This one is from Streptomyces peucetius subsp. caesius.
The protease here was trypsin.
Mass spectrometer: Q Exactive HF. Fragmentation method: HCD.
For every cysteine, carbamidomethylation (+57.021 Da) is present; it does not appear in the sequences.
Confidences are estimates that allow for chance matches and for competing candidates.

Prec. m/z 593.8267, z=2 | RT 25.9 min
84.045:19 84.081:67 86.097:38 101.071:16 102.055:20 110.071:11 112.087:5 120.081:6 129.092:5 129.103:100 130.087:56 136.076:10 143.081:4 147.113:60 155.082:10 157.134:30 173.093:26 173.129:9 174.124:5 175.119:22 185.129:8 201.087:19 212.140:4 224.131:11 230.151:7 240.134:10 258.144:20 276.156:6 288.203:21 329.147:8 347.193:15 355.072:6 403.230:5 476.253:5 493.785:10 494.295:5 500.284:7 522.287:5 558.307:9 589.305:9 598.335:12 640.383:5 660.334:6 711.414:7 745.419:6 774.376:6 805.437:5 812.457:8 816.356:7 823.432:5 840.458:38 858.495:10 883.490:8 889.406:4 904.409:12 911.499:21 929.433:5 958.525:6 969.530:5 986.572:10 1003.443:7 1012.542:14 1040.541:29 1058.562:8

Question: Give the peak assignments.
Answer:
y1 147.11
y2 276.16
y3 347.19
y6 745.42
y7 858.50
y8 986.57
y8 2+ 493.79
y9 2+ 558.31
b2 201.09
b3 329.15
b5 598.34
b6 711.41
b7 840.46
b8 911.50
b9 1040.54
y1-H2O 129.10
y1-NH3 130.09
y2-H2O 258.14
y8-NH3 969.53
b7-NH3 823.43
a2 173.09
a9 1012.54
immonium E-H2O 84.05
immonium K-NH3 84.08
immonium L/I 86.10
immonium Q 101.07
immonium E 102.06
immonium R-NH3 112.09

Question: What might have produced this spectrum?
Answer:
#1 AEQLRLEAEK, probability 0.99
Likely interfering peptide: AINDNAADDIR (2+), giving y1 175.12, b2 185.13, y2 288.20, y3 403.23, y6 660.33, y7 774.38, y8 889.41, y9 1003.44